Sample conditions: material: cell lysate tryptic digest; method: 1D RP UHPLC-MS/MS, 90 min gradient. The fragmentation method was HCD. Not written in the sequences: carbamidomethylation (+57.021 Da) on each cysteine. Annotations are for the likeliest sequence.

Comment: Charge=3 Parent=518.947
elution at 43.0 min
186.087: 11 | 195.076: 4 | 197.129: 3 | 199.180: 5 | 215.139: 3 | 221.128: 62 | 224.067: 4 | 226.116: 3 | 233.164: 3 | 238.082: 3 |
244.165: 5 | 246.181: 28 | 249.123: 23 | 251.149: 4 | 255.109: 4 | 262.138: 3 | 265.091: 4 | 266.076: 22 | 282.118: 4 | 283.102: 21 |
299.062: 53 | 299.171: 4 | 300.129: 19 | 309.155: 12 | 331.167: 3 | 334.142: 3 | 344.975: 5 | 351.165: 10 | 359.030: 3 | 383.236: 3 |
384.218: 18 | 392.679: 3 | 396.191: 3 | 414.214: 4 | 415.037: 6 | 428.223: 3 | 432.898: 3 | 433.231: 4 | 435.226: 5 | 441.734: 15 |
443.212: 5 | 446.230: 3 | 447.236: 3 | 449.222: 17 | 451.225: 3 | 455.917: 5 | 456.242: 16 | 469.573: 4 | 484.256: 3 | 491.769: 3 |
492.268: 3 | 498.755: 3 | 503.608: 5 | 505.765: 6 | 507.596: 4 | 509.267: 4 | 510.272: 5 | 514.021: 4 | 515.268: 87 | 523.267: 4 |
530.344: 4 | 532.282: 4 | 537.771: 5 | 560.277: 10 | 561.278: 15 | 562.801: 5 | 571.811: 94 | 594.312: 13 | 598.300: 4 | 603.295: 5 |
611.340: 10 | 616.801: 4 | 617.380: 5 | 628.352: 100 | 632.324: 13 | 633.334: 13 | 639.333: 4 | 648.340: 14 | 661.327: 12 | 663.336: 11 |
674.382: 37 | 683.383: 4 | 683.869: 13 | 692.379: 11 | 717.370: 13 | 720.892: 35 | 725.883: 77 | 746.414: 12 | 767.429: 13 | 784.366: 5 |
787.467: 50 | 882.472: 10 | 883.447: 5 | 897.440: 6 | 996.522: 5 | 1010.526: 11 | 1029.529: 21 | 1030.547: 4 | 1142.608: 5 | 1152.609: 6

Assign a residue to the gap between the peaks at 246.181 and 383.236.
A gap of 137.055 fits histidine (H), residue mass 137.059.

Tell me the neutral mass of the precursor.
1553.819 Da, the result of (m/z minus 1.00728) times 3.

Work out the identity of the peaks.
246.181 → y2 +VK
383.236 → y3 +H
611.340 → y5 +PM
767.429 → y6 +R
384.218 → y6(2+)
882.472 → y7 +D
441.734 → y7(2+)
1029.529 → y8 +F
515.268 → y8(2+)
1142.608 → y9 +L
571.811 → y9(2+)
628.352 → y10(2+) +L
692.379 → y11(2+) +Q
720.892 → y12(2+) +G
300.129 → b3 +NGQ
594.312 → y5-17
562.801 → y9-18(2+)
683.383 → y11-18(2+)
683.869 → y11-17(2+)
282.118 → b3-18
283.102 → b3-17
396.191 → b4-17
509.267 → b5-17
186.087 → internal-GQ
299.171 → internal-GQL

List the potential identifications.
#1 NGQLLFDRPMHVK, very strong, 99%

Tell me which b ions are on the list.
b3.